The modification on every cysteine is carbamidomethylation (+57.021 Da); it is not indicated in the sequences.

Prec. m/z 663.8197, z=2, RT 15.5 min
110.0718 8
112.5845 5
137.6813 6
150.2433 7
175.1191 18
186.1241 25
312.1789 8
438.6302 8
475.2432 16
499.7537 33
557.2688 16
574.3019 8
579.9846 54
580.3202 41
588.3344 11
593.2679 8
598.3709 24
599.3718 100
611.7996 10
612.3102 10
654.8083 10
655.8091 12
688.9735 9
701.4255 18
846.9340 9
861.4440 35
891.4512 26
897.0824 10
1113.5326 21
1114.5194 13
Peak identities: [(110.0718, "immonium H"), (175.1191, "y1+"), (186.1241, "a2+"), (312.1789, "y2+"), (475.2432, "y3+"), (499.7537, "y7++"), (557.2688, "y8++"), (861.4440, "y6+"), (1113.5326, "y8+")]
Putative IDs:
#1 NVDHCLLYHR | 99%
Modifications: only the fixed ones
Monoisotopic mass: 1325.6299 Da
Matched intensity: 31%
Backbone bonds with an ion: 6 of 9
Protein: Ectonucleotide pyrophosphatase/phosphodiesterase family member 3 (ENPP3, O14638)
Residues: 619-628
Organism: Homo sapiens
Measured neutral mass: 1325.625 Da
Stretches of unproven order: N1-V2, C5-L7

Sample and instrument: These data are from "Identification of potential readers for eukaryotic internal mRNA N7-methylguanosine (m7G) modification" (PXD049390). The sample derives from Homo sapiens. Peptides were produced with trypsin as the protease. Analysis was carried out on Orbitrap Fusion Lumos.